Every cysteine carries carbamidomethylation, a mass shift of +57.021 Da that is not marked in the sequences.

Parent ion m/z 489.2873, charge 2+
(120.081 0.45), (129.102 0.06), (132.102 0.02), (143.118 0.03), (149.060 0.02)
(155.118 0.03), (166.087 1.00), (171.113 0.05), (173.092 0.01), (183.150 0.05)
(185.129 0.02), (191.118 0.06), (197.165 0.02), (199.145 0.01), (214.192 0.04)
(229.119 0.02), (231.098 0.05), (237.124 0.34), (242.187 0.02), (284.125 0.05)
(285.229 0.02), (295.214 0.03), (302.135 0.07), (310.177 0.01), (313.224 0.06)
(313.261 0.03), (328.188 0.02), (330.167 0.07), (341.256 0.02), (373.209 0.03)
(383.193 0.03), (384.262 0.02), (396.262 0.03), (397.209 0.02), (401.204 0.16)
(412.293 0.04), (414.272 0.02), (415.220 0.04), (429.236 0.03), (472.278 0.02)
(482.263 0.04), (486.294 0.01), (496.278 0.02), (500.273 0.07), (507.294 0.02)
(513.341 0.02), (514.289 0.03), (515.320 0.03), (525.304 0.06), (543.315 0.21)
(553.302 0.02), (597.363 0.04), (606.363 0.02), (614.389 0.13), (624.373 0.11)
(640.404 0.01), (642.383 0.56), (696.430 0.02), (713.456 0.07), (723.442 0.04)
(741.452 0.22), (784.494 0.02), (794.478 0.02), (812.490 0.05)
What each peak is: imm. F = 120.081 | int VA-CO = 143.118 | y1 = 166.087 | int VA = 171.113 | int AT = 173.092 | int LA = 185.129 | int VV = 199.145 | a2 = 214.192 | int EV = 229.119 | int TE = 231.098 | y2 = 237.124 | b2 = 242.187 | int ATE-H2O = 284.125 | a3 = 285.229 | b3-H2O = 295.214 | int ATE = 302.135 | int EVV-H2O = 310.177 | b3 = 313.224 | int EVV = 328.188 | int TEV = 330.167 | b4-H2O = 396.262 | int ATEV = 401.204 | b4 = 414.272 | int LATE = 415.220 | int TEVV = 429.236 | a5 = 515.320 | b5-H2O = 525.304 | b5 = 543.315 | a6 = 614.389 | b6-H2O = 624.373 | b6 = 642.383 | a7 = 713.456 | b7-H2O = 723.442 | b7 = 741.452 | a8 = 784.494 | b8-H2O = 794.478 | b8 = 812.490
Suggested sequence: KLATEVVAF (prob. 99%)
Mods: none
Molecular formula: C46H76N10O13
Error: +0.7 ppm
Matched intensity: 84%
Bond coverage: 7 of 8
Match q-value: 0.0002

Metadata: Sample species: Caenorhabditis elegans. Sample conditions: strain: syp-4::ha(ie29); gfp::cosa-1(meIs8); genotype: HA-tagged SYP-4, GFP-tagged COSA-1; material: meiotic nuclei from germline; time: young adult (48 hours after L1); medium: peptone-enriched nematode growth medium with E. coli OP50; treatment: bait: anti-HA antibody (SYP-4::HA); extract: anti-HA immunoprecipitation, in-gel digestion. Digestion: chymotrypsin.